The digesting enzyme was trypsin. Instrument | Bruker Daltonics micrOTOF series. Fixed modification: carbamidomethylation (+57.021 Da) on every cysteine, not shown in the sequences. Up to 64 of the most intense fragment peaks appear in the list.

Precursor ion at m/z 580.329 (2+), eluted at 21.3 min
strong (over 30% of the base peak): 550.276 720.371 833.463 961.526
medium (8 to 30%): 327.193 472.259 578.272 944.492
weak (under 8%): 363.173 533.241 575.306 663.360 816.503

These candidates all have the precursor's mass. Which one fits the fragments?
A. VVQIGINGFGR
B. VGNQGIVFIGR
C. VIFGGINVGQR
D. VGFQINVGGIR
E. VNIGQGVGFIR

A
The matched b and y ions number 4 for A, 0 for B, 0 for C, 0 for D and 1 for E.

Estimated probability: 0.90
Marked peaks: y9+ = 961.526, y8+ = 833.463, y5+ = 550.276, y9-NH3+ = 944.492, y6+ = 663.360